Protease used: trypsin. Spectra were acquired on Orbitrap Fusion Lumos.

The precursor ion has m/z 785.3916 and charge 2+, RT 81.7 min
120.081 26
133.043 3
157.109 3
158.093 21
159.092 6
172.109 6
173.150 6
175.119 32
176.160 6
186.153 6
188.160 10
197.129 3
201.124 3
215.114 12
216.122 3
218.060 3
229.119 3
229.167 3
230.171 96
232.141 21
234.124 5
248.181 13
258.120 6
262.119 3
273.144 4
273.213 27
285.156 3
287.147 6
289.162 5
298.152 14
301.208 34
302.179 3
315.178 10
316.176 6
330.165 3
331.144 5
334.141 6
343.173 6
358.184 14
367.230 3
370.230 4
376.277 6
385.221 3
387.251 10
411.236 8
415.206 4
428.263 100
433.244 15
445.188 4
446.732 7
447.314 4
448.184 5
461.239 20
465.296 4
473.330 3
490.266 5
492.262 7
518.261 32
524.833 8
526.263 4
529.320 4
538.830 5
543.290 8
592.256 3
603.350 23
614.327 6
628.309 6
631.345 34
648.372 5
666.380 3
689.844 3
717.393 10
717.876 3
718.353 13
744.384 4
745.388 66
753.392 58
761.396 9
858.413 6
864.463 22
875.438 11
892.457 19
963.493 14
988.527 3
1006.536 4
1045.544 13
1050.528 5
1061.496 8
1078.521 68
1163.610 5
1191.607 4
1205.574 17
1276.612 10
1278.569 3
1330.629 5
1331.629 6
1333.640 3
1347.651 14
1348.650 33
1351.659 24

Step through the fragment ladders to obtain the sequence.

Since the precursor at m/z 785.3916 has charge 2+, its neutral mass is 1568.769 Da.

Starting from water plus a proton (19.018), the y series reads from the C-terminus:
y1 175.119: +156.101 = R
y2 232.141: +57.022 = G
y4 492.262: +260.121 = perhaps L/I + M(+15.99), or P + Y (order unknown)
Remainder from the last y ion to MH+: 1077.51 = residues left unassigned

b ladder, starting at 1.007 for a proton, read from the N-terminus:
b1 301.208: +300.201 = A with the terminal +229.16
b2 461.239: +160.031 = C(+57.02)
b3 518.261: +57.022 = G
b4 631.345: +113.084 = L/I
b5 745.388: +114.043 = N
b6 892.457: +147.069 = F
b7 963.493: +71.036 = A
b8 1078.521: +115.028 = D
b9 1191.607: +113.086 = L/I
Last b -> MH+ - H2O (whole peptide): 360.16 = residues left unassigned

Joining the ladders at b 1191.607 and y 232.141: 147.04 = M(+15.99)

(tmt)-AC(cam)GLNFADLM(ox)GR is the matched peptide, and its calculated mass is 1568.764 Da. The steps do not tell L from I, so the letters chosen there are not shown by the ladders.

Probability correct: 0.99
Assignments: [(120.08, "immonium F"), (133.04, "immonium C(cam)"), (157.11, "y1-H2O"), (158.09, "y1-NH3"), (175.12, "y1"), (215.11, "y2-NH3"), (230.17, "tag ion"), (232.14, "y2"), (273.21, "a1"), (285.16, "int. GLN"), (301.21, "b1"), (315.18, "y3-CH4SO"), (331.14, "int. C(cam)GL"), (334.14, "int. FAD"), (428.26, "y4-CH4SO"), (433.24, "a2"), (445.19, "int. C(cam)GLN"), (448.18, "int. NFAD"), (461.24, "b2"), (490.27, "a3"), (492.26, "y4"), (518.26, "b3"), (543.29, "y5-CH4SO"), (603.35, "a4"), (614.33, "y6-CH4SO"), (631.35, "b4"), (717.39, "a5"), (745.39, "b5"), (753.39, "parent-CH4SO 2+"), (761.40, "y7-CH4SO"), (864.46, "a6"), (875.44, "b6-NH3"), (892.46, "b6"), (963.49, "b7"), (988.53, "y9-CH4SO"), (1045.54, "y10-CH4SO"), (1050.53, "a8"), (1061.50, "b8-NH3"), (1078.52, "b8"), (1163.61, "a9"), (1191.61, "b9"), (1205.57, "y11-CH4SO")]